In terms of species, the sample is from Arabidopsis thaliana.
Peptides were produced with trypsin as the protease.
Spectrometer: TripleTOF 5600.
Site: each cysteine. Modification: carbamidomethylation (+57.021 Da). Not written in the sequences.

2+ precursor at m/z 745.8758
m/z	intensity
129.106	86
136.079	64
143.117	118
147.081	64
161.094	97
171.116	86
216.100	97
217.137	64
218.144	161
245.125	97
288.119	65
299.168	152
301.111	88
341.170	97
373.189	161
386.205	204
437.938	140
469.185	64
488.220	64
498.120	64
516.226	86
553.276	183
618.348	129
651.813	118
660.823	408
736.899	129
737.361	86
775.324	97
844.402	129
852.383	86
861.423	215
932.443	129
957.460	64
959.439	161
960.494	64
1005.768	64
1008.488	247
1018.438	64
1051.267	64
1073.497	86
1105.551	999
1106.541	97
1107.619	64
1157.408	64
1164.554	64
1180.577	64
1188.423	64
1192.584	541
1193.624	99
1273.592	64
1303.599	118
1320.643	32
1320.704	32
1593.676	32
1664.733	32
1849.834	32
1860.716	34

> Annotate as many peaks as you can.
618.348 is y6; 861.423 is y8; 1008.488 is y9; 1105.551 is y10; 553.276 is y10 2+; 1192.584 is y11; 1320.643 is y12; 660.823 is y12 2+; 299.168 is b3; 386.205 is b4; 1073.497 is b10; 1273.592 is b12; 844.402 is y8-NH3; 1303.599 is y12-NH3; 651.813 is y12-H2O 2+; 143.117 is a2; 737.361 is p-NH3 2+; 288.119 is internal AES; 373.189 is internal PFQ

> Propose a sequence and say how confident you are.
AVQSPFQDAESIAK (99%)

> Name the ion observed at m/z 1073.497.
m/z 1073.497 is due to b10, that is, the first 10 residues (AVQSPFQDAE), charge 1+.